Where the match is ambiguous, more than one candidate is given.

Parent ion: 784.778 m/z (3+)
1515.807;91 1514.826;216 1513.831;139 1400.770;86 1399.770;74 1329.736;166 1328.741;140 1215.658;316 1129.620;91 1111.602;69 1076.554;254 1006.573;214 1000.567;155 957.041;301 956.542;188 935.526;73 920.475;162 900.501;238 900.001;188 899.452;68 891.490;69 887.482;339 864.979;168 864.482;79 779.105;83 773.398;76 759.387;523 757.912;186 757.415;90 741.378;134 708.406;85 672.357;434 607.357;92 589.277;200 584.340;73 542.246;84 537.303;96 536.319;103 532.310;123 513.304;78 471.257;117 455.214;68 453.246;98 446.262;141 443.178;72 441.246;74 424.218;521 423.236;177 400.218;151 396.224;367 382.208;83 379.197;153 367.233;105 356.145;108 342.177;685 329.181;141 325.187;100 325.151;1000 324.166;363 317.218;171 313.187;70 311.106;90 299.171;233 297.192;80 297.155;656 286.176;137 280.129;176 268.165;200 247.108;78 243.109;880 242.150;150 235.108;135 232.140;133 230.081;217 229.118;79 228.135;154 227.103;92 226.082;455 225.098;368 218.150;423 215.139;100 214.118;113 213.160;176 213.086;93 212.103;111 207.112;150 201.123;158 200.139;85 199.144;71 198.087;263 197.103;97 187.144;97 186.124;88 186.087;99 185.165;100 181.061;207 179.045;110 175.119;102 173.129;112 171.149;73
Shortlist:
1. QNVVLATINALSQLKSPEEVAK - 99%
Modified residues: none; Chemical formula: C103H178N28O34; Share of listed intensity explained: 70%; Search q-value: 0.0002; Protein: Small ribosomal subunit protein uS5 (rpsE, C7GCY7); Location: 137-158; Taxon: Roseburia intestinalis; Residues whose order the peaks leave open: Q1-N2, T7-I8, S12-Q13, P17-E18, A21-K22
Interpreted peaks:
  325.151 b3-NH3
  243.109 b2
  342.177 b3
  759.387 y7
  424.218 b4-NH3
  226.082 b2-NH3
  672.357 y6
  218.150 y2
  225.098 b2-H2O
  324.166 b3-H2O
  887.482 y8
  1215.658 y11
  957.041 y18^2 13C
  900.501 y17^2 13C
  299.171 int(INA)
  1514.826 y14 13C
  1006.573 b10-H2O
  268.165 int(LAT-H2O)
  956.542 y18^2
  900.001 y17^2
  423.236 b4-H2O
  213.160 int(VL)
  317.218 y3
  1329.736 y12 13C
  201.123 y2-NH3
  1000.567 y9
  228.135 int(IN)
  400.218 int(ATIN)
  242.150 int(QL)
  329.181 int(TIN)
  446.262 y4
  1328.741 y12
  1513.831 y14
  286.176 int(LAT)
  741.378 y7-H2O
  214.118 int(NV)
  356.145 int(PEE)
  536.319 b5-H2O
  185.165 int(VL-CO)
  215.139 int(TI)
  186.087 int(NA)
  187.144 int(TI-CO)
  537.303 b5-NH3
  607.357 b6-H2O
  227.103 int(PE)
  757.415 y14^2
  186.124 int(NV-CO)
  1400.770 y13 13C
  200.139 y2-H2O
  708.406 b7-H2O
  779.105 p-NH3^3
  229.118 int(EV)
  864.482 y16^2
  1399.770 y13
  441.246 b4
  171.149 int(VV-CO)
  935.526 b9-H2O
  443.178 int(SPEE)
  199.144 int(VV)
  313.187 int(NVV)
  891.490 y17-NH3^2
  1111.602 y10-NH3
  455.214 int(PEEV)

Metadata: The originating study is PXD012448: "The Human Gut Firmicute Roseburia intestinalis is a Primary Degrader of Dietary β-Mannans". Source species: Roseburia intestinalis L1-82. Conditions of this sample: strain: L1-82; genome: PRJNA30005; medium: YCFA with 0.5% acetylated galactoglucomannan; time: mid-exponential phase. The peptides come from proteins digested with trypsin. Acquired on Q Exactive with HCD.